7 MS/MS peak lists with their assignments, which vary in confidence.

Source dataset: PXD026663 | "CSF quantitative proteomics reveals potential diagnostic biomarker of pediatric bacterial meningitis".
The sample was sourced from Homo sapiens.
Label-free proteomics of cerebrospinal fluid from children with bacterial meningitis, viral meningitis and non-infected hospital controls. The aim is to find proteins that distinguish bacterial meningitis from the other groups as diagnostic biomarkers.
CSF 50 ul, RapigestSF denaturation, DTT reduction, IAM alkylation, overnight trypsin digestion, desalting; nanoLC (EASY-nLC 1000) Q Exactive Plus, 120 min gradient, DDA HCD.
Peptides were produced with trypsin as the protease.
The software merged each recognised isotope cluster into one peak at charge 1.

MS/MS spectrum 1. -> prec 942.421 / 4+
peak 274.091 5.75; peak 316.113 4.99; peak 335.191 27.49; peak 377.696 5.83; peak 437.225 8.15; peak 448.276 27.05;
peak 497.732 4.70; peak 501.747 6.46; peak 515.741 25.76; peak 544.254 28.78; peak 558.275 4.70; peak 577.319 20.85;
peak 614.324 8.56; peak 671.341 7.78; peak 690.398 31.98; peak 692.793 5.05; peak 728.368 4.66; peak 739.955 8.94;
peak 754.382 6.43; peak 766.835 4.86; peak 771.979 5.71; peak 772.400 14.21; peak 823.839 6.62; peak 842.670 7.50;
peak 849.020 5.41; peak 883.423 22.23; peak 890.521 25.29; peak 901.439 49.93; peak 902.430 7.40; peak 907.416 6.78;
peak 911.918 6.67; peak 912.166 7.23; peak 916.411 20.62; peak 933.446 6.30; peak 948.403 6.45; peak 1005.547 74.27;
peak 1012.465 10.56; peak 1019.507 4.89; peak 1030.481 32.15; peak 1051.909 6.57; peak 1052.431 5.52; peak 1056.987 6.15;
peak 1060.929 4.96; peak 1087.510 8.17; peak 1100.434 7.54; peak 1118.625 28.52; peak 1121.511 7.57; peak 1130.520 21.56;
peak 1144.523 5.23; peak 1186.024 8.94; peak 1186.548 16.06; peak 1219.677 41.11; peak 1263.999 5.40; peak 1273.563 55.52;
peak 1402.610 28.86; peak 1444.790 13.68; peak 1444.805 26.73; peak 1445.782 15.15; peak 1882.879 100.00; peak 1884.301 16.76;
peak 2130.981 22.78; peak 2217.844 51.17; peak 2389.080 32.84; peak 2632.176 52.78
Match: none found

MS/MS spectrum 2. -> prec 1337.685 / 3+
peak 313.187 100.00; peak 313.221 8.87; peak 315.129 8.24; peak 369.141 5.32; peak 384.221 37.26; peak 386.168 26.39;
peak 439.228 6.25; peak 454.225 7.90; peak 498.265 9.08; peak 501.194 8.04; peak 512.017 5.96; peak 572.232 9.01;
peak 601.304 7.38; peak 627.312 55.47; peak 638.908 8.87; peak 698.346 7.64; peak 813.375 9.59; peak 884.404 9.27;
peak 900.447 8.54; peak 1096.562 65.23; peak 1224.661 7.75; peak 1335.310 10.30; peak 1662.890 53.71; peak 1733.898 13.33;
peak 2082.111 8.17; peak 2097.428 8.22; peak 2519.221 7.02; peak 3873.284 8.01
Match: (cam)-AIAANEADAVTLDAGLVYDAYLAPNNLKPVVAEFYGSK, 40%
Matched peaks:
b3+	313.19
int ANE	315.13
b4+	384.22
int AANE	386.17
int PNNL	439.23
y4+	454.23
b5+	498.27
y5+	601.30
b6+	627.31
b7+	698.35
b8+	813.38
b9+	884.40
y8+	900.45
y10+	1096.56
y11+	1224.66
y15+	1662.89
y16+	1733.90

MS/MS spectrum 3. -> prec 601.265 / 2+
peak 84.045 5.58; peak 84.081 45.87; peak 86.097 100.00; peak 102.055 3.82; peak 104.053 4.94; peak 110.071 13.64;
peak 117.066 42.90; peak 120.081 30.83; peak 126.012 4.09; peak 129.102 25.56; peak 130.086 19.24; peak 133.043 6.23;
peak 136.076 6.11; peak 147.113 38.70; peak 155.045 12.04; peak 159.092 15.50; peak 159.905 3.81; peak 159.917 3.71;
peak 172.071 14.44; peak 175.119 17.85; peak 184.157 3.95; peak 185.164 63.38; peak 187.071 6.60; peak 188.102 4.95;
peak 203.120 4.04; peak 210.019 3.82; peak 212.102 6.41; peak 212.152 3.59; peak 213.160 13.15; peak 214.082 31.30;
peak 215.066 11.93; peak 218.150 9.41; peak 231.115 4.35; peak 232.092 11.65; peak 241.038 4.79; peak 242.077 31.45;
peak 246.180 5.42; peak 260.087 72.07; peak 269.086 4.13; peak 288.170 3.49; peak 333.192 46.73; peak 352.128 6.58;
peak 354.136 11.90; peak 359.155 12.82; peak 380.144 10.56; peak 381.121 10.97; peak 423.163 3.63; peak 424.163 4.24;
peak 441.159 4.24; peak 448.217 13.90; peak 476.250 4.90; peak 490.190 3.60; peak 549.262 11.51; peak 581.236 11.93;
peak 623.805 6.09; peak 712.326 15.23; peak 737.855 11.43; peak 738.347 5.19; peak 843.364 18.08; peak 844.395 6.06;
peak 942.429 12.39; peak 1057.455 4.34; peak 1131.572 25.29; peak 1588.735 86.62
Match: (cam)-SDVMYTDWK, 80%
Matched peaks:
imm K-NH3	84.08
imm M	104.05
a1+	117.07
y1-H2O+	129.10
y1-NH3+	130.09
imm Y	136.08
y1+	147.11
imm W	159.09
a2+	232.09
b2-H2O+	242.08
b2+	260.09
y2+	333.19
b3+	359.16
int YTD	380.14
y3+	448.22
b4+	490.19
y4+	549.26
y5+	712.33
y6+	843.36
y7+	942.43
y8+	1057.46

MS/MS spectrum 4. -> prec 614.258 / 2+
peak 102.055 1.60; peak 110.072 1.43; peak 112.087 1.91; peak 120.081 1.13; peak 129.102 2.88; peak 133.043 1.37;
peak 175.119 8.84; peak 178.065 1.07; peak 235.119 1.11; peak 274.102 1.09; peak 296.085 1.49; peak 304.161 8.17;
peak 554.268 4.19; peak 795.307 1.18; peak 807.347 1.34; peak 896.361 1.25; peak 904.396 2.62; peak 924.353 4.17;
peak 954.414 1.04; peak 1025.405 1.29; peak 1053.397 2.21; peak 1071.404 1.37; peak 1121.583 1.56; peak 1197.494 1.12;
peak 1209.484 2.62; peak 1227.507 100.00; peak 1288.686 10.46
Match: SGELEQEEER + a sodium ion in place of a proton (+21.982 Da) (site open), 40%
Matched peaks:
imm E	102.06
imm R-NH3	112.09
y1+	175.12
b3+	296.09
y2+	304.16
b7+	795.31
a8+	896.36
b8+	924.35
a9+	1025.41
b9+	1053.40
parent+	1227.51

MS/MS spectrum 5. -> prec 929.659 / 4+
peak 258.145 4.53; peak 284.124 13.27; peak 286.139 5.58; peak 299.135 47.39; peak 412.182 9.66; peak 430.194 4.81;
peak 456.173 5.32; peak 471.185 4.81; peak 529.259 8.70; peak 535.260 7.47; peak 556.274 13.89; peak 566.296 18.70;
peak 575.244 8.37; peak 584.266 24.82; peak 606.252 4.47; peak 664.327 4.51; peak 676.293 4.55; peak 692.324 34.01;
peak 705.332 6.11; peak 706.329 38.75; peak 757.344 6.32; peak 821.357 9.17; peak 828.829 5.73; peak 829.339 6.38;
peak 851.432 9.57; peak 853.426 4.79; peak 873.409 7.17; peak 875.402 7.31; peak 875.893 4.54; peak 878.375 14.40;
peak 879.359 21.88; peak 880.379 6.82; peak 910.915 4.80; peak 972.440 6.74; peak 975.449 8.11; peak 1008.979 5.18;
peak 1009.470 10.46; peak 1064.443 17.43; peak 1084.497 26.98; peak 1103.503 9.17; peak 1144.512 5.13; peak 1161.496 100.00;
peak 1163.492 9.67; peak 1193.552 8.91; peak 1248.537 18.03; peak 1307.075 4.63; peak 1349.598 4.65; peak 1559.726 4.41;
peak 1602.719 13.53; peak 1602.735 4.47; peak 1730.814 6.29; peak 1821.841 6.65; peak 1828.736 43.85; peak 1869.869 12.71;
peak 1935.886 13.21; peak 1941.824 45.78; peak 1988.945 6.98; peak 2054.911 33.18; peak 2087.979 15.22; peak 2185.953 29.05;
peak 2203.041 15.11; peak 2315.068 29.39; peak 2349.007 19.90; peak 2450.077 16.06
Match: ADDKVYPGEQYTYMLLATEEQSPGEGDGNC(cam)VTR plus a sodium ion in place of a proton (+21.982 Da), site not determined, 90%
Matched peaks:
int PGE	284.12
b4-H2O+	412.18
b4+	430.19
int PGEGD	456.17
b5+	529.26
y4+	535.26
int PGEQY	575.24
a6+	664.33
int PGEQYT	676.29
b6+	692.32
y6+	706.33
y7+	821.36
y15++	828.83
y8+	878.38
y16++	879.36
b9+	975.45
y10+	1064.44
b10+	1103.50
y11+	1161.50
y12+	1248.54
y23++	1307.08
b12-H2O+	1349.60
y17+	1828.74
b16-H2O+	1869.87
y18+	1941.82
y19+	2054.91
y20+	2185.95
y21+	2349.01
y22+	2450.08

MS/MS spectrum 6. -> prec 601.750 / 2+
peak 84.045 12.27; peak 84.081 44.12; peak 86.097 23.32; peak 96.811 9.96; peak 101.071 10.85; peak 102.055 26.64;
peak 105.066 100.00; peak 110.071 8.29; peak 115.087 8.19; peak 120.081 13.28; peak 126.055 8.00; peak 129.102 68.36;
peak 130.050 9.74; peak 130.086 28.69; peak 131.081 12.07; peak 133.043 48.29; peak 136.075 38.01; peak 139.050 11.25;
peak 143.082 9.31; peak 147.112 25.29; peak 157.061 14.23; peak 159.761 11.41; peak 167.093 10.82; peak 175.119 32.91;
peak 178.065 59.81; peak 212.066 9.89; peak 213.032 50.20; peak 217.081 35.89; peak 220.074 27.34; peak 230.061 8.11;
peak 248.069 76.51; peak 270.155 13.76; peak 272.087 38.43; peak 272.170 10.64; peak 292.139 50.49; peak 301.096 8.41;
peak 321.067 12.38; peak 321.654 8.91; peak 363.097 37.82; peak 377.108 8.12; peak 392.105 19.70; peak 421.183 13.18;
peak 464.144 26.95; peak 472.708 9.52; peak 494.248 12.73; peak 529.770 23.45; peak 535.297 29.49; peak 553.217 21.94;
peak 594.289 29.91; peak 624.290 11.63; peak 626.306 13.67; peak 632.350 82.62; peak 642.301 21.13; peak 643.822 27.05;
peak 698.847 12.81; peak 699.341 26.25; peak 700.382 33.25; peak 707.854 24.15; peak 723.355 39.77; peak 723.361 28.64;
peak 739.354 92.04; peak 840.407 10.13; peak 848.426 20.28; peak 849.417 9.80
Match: SC(cam)DTPP(ox)PC(cam)PR, 30%; SC(cam)DTPPP(ox)C(cam)PR, 30%; SC(cam)DTPPPC(cam)P(ox)R, 5%
The peaks do not settle the modification site.
Matched peaks, assuming the first:
imm C(cam)	133.04
y1+	175.12
a2+	220.07
b2-H2O+	230.06
b2+	248.07
y2+	272.17
y5++	321.65
b3+	363.10
b4+	464.14
y5+	642.30
y6+	739.35
y7+	840.41

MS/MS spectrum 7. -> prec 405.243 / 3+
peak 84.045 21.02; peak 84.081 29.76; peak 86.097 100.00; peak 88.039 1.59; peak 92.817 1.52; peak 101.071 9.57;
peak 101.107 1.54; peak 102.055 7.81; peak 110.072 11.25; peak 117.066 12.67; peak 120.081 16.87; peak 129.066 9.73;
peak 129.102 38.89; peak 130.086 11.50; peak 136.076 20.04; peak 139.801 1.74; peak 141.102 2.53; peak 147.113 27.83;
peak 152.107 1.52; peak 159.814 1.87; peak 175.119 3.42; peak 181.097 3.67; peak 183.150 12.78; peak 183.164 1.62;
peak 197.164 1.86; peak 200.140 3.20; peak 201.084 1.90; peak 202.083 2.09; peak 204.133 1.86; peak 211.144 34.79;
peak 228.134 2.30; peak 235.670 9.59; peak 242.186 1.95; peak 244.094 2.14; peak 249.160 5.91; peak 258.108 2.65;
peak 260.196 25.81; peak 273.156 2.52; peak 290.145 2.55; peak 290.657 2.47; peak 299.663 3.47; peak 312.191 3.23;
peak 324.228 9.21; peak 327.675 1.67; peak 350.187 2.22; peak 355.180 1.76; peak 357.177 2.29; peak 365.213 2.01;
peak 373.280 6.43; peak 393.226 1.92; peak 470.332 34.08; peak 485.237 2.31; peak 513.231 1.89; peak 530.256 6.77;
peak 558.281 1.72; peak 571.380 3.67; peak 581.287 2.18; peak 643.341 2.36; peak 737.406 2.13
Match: (cam)-SKEQLTPLIK, 45%; SK(cam)EQLTPLIK, 30%
The peaks do not settle the modification site.
Matched peaks, assuming the first:
imm E-H2O	84.05
imm K-NH3	84.08
imm L/I	86.10
imm Q	101.07
imm K	101.11
imm E	102.06
a1+	117.07
y1-H2O+	129.10
y1-NH3+	130.09
y1+	147.11
int PL-CO	183.15
int PL	211.14
y4++	235.67
y2-H2O+	242.19
int EQ	258.11
y2+	260.20
b2+	273.16
int LTP	312.19
int PLI	324.23
y3+	373.28
y4+	470.33
b4-NH3+	513.23
b4+	530.26
y5+	571.38
b5+	643.34